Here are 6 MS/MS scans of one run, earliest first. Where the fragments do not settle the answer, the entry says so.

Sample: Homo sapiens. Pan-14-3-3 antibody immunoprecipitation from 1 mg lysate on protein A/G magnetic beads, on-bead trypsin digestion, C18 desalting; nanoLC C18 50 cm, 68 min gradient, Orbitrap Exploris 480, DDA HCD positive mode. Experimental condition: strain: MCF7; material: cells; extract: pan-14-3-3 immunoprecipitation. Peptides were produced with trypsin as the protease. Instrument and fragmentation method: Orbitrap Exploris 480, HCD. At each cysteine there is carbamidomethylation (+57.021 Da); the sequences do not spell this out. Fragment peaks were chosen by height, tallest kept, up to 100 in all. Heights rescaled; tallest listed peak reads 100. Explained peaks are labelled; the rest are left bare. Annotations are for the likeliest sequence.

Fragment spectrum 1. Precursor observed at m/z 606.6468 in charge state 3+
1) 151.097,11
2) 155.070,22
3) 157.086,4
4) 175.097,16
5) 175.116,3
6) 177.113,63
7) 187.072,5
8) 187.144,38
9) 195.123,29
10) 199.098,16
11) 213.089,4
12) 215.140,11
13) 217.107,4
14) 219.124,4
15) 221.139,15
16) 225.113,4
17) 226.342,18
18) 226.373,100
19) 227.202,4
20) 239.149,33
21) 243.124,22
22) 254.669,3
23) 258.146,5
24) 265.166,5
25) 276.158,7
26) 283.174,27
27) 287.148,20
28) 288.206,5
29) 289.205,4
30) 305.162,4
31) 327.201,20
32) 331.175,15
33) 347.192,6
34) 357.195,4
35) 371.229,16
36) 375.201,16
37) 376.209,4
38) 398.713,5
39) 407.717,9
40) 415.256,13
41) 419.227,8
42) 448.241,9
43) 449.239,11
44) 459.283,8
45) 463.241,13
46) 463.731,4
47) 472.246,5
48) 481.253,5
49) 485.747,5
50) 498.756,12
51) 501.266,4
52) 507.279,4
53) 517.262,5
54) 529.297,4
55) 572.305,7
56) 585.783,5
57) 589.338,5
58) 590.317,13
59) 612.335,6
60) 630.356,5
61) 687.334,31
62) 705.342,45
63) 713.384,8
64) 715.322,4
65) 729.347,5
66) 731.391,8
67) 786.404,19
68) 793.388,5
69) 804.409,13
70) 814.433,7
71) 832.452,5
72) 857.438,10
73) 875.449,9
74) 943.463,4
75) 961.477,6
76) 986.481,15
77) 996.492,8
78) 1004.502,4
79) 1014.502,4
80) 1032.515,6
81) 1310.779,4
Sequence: unidentified

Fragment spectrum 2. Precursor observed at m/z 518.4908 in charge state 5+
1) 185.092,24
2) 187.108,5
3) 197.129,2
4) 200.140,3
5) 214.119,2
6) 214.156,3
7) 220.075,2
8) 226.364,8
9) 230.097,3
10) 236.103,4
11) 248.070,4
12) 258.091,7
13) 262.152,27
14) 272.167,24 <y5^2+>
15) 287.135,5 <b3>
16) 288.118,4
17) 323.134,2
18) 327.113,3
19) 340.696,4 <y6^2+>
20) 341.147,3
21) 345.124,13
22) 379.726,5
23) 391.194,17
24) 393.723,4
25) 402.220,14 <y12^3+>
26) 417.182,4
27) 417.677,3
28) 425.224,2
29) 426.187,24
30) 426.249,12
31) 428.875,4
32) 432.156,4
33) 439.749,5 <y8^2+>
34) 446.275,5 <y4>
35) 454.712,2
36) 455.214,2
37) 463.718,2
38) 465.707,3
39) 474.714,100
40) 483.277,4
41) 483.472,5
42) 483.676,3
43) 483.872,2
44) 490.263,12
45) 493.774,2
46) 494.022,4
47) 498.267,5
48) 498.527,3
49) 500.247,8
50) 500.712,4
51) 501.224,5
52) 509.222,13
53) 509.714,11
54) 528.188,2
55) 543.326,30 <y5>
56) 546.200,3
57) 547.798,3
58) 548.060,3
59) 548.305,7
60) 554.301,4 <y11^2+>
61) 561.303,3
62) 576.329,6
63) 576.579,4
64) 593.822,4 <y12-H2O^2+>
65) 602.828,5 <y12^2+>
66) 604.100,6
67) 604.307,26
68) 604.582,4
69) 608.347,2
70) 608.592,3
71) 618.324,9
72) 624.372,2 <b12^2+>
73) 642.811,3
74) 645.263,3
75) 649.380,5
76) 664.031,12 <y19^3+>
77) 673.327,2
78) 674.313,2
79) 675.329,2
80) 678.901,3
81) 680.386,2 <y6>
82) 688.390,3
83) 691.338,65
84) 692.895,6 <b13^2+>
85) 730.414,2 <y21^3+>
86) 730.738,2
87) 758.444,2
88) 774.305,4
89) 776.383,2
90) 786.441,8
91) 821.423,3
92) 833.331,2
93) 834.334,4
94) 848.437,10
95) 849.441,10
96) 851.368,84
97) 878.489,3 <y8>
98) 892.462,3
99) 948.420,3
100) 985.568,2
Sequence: SAQIAKPIRPGQHPAASPTHPSAIR, 90%
Mods: none
Chemical formula: C113H186N38O32
Calculated monoisotopic mass: 2587.4095 Da
Error: +3.1 ppm
Species: Homo sapiens

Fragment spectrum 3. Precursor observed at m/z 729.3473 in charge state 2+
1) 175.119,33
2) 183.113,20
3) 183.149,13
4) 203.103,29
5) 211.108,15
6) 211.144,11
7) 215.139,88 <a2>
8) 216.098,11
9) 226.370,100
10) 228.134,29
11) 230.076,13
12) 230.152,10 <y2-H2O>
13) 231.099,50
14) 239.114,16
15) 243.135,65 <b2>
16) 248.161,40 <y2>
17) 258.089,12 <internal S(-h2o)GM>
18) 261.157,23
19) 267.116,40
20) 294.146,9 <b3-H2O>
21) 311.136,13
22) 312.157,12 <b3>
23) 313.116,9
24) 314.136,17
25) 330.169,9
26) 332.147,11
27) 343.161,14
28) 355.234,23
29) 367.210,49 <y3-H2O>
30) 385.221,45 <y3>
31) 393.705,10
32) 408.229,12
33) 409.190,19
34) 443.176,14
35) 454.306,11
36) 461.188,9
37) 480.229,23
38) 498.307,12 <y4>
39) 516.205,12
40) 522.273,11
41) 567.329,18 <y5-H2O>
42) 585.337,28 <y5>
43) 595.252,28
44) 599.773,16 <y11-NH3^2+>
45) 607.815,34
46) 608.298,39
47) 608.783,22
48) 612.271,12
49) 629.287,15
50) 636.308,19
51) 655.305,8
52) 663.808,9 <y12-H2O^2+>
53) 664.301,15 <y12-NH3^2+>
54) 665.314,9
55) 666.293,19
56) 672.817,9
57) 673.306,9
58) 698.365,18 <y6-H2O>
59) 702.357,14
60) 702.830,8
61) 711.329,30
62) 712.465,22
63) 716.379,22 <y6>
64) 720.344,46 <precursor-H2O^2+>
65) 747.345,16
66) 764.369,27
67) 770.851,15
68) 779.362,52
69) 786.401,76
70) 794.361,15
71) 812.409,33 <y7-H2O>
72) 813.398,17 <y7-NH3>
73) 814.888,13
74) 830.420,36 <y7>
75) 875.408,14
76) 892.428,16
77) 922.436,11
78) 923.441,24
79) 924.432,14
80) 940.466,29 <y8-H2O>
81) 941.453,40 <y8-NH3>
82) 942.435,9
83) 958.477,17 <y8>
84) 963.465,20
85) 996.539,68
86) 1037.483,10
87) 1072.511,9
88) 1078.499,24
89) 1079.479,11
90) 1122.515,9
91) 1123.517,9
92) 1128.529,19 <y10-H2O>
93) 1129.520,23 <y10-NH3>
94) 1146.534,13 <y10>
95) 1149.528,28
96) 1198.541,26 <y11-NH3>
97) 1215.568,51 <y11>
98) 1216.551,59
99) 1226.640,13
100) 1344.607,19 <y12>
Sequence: LES(-h2o)GMQNMSIHTK, 85%
Mods: dehydration on S3
Chemical formula: C60H100N18O20S2
Calculated monoisotopic mass: 1456.6803 Da
Error: -0.2 ppm
Species: Homo sapiens

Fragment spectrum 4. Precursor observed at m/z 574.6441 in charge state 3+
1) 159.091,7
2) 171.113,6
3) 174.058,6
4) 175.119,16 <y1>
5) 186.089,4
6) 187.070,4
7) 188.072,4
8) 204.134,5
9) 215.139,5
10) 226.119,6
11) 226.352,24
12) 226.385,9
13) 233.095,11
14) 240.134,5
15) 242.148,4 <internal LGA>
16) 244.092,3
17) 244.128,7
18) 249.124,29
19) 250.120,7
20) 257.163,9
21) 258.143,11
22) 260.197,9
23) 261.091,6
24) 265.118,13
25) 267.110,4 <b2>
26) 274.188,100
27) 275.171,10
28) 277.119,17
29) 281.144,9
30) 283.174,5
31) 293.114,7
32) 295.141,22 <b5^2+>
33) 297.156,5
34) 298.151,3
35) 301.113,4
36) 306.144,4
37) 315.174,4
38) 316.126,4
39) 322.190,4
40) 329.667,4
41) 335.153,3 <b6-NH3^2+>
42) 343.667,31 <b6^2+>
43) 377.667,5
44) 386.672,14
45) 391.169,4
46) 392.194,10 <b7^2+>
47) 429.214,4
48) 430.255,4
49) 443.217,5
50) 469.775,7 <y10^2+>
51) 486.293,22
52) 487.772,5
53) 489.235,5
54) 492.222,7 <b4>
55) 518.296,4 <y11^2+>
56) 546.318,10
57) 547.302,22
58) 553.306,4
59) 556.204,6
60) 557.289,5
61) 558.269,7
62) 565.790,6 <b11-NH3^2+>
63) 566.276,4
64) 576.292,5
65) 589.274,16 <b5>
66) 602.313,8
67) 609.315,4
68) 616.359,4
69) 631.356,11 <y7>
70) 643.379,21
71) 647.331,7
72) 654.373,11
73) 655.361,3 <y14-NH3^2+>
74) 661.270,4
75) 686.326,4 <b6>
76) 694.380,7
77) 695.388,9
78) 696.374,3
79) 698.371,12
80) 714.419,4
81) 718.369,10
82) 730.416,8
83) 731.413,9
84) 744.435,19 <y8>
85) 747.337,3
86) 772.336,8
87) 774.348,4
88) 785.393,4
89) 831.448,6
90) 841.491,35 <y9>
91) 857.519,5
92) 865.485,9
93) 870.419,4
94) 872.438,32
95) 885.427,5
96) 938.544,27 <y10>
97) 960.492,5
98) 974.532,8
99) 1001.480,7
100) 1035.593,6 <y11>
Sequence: EHQPPPPPPLGGTLGAR picked at isotope +1, 98%
Mods: none
Chemical formula: C77H121N23O22
Calculated monoisotopic mass: 1719.9057 Da
Species: Homo sapiens

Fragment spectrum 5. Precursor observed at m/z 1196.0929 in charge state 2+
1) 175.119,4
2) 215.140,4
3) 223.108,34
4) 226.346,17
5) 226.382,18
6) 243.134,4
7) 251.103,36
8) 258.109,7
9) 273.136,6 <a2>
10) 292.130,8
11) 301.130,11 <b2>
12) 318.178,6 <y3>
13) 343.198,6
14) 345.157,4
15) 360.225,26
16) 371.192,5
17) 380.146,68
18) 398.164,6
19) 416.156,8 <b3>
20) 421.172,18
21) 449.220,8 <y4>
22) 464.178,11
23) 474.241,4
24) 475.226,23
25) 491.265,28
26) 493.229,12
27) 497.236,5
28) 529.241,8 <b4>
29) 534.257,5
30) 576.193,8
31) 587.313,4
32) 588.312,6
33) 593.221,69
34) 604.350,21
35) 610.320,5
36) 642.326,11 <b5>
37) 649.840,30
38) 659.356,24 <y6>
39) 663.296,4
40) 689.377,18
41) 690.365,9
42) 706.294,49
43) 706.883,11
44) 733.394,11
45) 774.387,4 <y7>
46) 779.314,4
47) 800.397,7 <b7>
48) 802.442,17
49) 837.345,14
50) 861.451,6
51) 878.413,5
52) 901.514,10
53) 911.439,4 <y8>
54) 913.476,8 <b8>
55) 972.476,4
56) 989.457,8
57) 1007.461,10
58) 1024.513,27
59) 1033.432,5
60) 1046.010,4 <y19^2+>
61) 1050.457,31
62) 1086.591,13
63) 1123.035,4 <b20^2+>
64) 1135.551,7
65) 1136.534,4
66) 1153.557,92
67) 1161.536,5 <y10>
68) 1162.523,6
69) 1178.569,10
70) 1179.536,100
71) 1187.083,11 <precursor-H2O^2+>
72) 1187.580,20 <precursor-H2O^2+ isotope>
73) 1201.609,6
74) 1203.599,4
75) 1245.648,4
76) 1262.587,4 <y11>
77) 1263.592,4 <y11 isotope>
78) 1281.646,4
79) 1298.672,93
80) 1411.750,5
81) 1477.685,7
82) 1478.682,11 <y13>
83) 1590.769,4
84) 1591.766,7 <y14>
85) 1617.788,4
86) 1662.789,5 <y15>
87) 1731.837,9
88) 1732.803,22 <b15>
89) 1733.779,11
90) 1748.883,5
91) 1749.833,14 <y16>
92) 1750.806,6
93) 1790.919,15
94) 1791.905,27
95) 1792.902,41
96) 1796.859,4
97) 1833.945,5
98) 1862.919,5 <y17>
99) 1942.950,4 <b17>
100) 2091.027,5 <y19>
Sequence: HYDLLSALSQ(deam)TSYHDPIMGNK, 90%
Mods: deamidation on Q10
Chemical formula: C105H159N27O35S
Calculated monoisotopic mass: 2390.1213 Da
Error: +20.9 ppm
Species: Homo sapiens

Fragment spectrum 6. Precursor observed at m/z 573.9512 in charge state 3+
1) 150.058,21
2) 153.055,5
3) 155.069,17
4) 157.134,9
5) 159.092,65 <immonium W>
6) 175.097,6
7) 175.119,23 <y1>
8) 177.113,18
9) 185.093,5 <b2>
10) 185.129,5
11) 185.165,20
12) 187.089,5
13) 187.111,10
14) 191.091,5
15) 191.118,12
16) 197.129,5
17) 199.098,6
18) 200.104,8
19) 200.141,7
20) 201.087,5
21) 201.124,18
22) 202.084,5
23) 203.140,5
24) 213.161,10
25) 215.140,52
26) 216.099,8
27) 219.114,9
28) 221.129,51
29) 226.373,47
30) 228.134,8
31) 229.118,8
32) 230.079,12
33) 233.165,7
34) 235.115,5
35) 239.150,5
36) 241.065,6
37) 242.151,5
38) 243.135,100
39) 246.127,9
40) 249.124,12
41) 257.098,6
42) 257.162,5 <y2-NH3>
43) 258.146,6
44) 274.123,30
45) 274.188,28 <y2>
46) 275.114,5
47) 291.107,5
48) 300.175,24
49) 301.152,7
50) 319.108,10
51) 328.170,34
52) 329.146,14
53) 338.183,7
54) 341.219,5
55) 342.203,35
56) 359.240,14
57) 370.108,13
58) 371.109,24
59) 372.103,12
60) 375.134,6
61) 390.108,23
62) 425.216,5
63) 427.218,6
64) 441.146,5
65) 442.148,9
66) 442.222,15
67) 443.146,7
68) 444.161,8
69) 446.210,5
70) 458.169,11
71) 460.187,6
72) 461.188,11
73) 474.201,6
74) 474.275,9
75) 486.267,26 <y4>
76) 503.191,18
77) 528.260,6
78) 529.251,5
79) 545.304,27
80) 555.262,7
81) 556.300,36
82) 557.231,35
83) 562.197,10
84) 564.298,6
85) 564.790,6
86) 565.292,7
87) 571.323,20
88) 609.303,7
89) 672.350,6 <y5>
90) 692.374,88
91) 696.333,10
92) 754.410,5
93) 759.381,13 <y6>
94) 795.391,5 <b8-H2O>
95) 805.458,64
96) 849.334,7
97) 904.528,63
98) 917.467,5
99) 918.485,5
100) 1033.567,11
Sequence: SPLSPTETFSWPDVR picked at isotope +1, 85%
Mods: none
Chemical formula: C78H115N19O25
Calculated monoisotopic mass: 1717.8312 Da
Species: Homo sapiens